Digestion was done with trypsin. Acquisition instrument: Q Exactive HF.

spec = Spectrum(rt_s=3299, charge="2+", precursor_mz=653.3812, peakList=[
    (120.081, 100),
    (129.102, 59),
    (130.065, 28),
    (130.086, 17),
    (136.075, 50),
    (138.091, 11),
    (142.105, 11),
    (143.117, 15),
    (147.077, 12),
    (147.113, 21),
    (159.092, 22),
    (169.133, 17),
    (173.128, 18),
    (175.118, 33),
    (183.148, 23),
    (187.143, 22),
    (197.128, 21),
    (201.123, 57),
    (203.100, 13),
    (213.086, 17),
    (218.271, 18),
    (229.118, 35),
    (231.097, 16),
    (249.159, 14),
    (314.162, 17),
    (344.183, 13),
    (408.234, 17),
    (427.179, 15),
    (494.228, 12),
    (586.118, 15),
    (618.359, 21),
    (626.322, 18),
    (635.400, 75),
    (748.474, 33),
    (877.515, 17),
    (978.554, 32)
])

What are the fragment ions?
{"y1 +R": 175.12, "y5": 635.40, "y6 +I": 748.47, "y7 +E": 877.52, "y8 +T": 978.55, "b2 +ID": 229.12, "y3-NH3": 408.23, "y5-NH3": 618.36, "a2": 201.12}

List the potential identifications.
IDVTEIPIHIR [0.99]

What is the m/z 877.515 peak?
Ion y7 is the peak at m/z 877.515: the last 7 residues (EIPIHIR), charge 1+.

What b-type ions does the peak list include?
b2.

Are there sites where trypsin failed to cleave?
No site was missed.